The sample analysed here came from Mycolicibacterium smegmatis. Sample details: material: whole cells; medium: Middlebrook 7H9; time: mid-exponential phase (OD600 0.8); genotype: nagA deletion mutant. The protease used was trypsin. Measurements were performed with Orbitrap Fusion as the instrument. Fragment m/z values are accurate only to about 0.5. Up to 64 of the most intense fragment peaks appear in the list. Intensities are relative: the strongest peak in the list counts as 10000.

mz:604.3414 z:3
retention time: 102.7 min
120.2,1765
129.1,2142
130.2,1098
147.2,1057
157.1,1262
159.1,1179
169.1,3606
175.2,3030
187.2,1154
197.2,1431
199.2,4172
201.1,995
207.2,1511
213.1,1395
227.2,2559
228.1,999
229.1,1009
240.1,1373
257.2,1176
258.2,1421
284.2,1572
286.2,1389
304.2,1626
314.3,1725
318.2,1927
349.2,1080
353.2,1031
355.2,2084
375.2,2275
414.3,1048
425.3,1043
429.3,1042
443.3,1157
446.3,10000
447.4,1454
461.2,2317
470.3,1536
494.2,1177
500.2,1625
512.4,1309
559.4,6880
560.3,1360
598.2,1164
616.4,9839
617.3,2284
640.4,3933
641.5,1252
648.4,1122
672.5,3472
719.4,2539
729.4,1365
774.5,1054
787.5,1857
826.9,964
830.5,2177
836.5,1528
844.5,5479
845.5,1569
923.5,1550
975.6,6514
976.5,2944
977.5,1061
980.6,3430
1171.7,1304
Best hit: LLGVEQPVMGDLIATVR
Assignment confidence: 99%
Molecular formula: C80H139N21O24S | Monoisotopic mass: 1810.0023 Da | Explained intensity: 48% | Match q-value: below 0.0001 | Protein match: Alanine--tRNA ligase (alaS, A0QWQ4) | Position in protein: 321-337 | Organism: Mycolicibacterium smegmatis | Residues whose order the peaks leave open: V4-E5, P7-V8, T15-V16
Ion assignments:
mz,ion
175.2,y1
199.2,a2
227.2,b2
257.2,y2-NH3
284.2,b3
375.2,y3
429.3,y4-NH3
446.3,y4
447.4,y4 iso1
512.4,b5
559.4,y5
560.3,y5 iso1
640.4,b6
641.5,b6 iso1
672.5,y6
787.5,y7
836.5,b8
844.5,y8
845.5,y8 iso1
975.6,y9
976.5,y9 iso1
1171.7,y11